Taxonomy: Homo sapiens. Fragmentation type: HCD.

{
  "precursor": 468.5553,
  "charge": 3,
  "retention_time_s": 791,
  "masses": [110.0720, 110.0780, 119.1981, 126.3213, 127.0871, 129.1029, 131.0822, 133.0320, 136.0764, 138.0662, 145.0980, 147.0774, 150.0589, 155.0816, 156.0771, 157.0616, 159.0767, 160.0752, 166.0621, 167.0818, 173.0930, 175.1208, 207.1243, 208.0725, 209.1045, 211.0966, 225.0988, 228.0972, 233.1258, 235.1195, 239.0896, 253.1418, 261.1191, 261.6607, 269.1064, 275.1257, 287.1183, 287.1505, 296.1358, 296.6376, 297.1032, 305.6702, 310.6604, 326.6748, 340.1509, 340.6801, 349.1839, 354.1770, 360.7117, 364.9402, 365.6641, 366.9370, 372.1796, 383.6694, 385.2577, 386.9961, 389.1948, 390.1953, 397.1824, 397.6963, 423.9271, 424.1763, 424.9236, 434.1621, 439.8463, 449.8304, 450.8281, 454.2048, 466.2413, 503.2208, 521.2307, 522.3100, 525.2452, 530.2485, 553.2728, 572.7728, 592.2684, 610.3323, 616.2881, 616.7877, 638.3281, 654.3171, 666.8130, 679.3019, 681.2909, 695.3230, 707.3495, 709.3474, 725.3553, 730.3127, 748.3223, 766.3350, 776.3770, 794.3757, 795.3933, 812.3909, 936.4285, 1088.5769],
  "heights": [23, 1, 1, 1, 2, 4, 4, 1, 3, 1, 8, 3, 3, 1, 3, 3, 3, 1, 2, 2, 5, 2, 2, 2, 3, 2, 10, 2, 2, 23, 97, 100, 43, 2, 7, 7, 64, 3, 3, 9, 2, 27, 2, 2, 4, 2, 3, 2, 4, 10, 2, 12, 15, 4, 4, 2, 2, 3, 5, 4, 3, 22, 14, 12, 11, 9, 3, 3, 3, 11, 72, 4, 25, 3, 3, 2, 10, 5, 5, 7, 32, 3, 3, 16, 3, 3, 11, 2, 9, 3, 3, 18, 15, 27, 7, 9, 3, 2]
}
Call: ATSHAGLSSAPHHM, probability 0.99
Mods: none
Calculated mass: 1402.6412 Da
Error: +2.1 ppm
Cleavages seen: 13 of 13
Neutral mass: 1402.644 Da
Peaks accounted for: y4 521.2307, y2 287.1183, y4^2 261.1191, b7 638.3281, b9-H2O 794.3757, b6 525.2452, int PH 235.1195, H immonium 110.0720, y3 424.1763, y7 766.3350, y6 679.3019, int PHH 372.1796, y4-H2O 503.2208, b8-H2O 707.3495, y5 592.2684, int SH 225.0988, b8 725.3553, b9 812.3909, y5^2 296.6376, a2 145.0980, int HH 275.1257, y2-H2O 269.1064, b4 397.1824, a7 610.3323, y12^2 616.2881, b2 173.0930, int SA-CO 131.0822, y7^2 383.6694, b9-H2O^2 397.6963, y6^2 340.1509, y1 150.0589, y9 936.4285, int SHA 296.1358, int SA 159.0767, y13^2 666.8130, int HA 209.1045, y7-H2O 748.3223, y11^2 572.7728, int PH-CO 207.1243, b7-H2O^2 310.6604, b8-H2O^2 354.1770, b2-H2O 155.0816